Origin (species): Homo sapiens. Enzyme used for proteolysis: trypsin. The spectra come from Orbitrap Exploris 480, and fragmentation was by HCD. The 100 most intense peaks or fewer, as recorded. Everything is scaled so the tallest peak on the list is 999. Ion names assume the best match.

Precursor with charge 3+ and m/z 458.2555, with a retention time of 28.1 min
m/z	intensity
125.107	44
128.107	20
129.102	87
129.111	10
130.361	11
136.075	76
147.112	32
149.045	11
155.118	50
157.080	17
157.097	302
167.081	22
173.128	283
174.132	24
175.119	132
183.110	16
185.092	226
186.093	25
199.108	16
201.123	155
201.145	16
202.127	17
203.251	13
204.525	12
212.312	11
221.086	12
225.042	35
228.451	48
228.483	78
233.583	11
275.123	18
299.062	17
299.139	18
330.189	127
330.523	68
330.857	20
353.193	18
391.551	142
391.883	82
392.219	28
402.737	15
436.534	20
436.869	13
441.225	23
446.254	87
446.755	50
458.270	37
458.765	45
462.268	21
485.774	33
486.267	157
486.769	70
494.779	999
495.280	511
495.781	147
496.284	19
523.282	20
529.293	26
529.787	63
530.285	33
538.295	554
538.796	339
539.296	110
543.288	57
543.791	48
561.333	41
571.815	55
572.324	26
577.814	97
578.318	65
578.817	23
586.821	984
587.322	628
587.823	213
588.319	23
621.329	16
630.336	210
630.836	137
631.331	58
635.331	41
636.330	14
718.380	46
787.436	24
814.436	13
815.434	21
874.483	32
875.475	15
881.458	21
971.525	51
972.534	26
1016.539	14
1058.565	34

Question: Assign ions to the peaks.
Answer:
175.12 y(1)
462.27 y(4)
561.33 y(5)
402.74 y(7)²⁺
446.25 y(8)²⁺
494.78 y(9)²⁺
538.30 y(10)²⁺
586.82 y(11)²⁺
391.55 y(11)³⁺
630.34 y(12)²⁺
201.12 b(2)
787.44 y(7)-NH3
971.53 y(9)-NH3
485.77 y(9)-H2O²⁺
486.27 y(9)-NH3²⁺
1058.57 y(10)-NH3
529.29 y(10)-H2O²⁺
529.79 y(10)-NH3²⁺
577.81 y(11)-H2O²⁺
621.33 y(12)-H2O²⁺
183.11 b(2)-H2O
173.13 a(2)
157.10 internal-SP-CO
167.08 internal-SP-H2O
185.09 internal-SP
129.11 immonium R
174.13 a(2) isotope
186.09 internal-SP isotope
202.13 b(2) isotope
391.88 y(11)³⁺ isotope
392.22 y(11)³⁺ 2nd isotope
446.76 y(8)²⁺ isotope
486.77 y(9)-NH3²⁺ isotope
495.28 y(9)²⁺ isotope
495.78 y(9)²⁺ 2nd isotope
496.28 y(9)²⁺ 3rd isotope
530.29 y(10)-NH3²⁺ isotope
538.80 y(10)²⁺ isotope
539.30 y(10)²⁺ 2nd isotope
578.32 y(11)-H2O²⁺ isotope
578.82 y(11)-H2O²⁺ 2nd isotope
587.32 y(11)²⁺ isotope
587.82 y(11)²⁺ 2nd isotope
630.84 y(12)²⁺ isotope
972.53 y(9)-NH3 isotope

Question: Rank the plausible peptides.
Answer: LSPSPSSRVTVSR (99%)